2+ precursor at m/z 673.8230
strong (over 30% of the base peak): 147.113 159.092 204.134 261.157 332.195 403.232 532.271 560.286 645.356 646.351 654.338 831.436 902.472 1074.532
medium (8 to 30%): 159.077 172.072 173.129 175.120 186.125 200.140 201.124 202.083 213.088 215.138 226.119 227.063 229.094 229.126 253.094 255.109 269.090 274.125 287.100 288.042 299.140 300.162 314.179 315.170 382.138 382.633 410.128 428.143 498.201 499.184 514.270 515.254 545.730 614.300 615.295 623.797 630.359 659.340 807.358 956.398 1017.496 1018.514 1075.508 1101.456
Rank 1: ASNGDAWIEAQGK (99%)
PTMs: none
Chemical formula: C57H87N17O21
Monoisotopic mass: 1345.6262 Da
Share of listed intensity explained: 56%
Bonds covered: 11 of 12
Observed mass: 1345.631 Da
What each peak is: y1 = 147.113; b2 = 159.077; W immonium = 159.092; int(NG) = 172.072; y2-18 = 186.125; int(SN) = 202.083; y2 = 204.134; b3-18 = 255.109; int(NGD) = 287.100; y6-18^2 = 314.179; y3-17 = 315.170; y3 = 332.195; y4 = 403.232; b5-17 = 428.143; b6-18 = 498.201; b6-17 = 499.184; y5-18 = 514.270; y5-17 = 515.254; y5 = 532.271; y6 = 645.356; y7 = 831.436; y8 = 902.472; y9 = 1017.496; y10 = 1074.532

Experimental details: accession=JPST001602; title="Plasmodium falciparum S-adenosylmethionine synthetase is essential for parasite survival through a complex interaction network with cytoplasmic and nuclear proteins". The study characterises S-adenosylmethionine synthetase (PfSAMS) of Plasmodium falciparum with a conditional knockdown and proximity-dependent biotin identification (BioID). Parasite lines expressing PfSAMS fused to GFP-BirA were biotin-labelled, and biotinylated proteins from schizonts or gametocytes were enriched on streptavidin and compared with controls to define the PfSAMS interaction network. Experimental condition: organism: Plasmodium falciparum; strain: NF54; extract: streptavidin pull-down of biotinylated proteins; method: nanoLC-MS/MS Orbitrap Exploris 480 DDA positive mode. Digestion protease: trypsin. MS2 fragmentation method: HCD.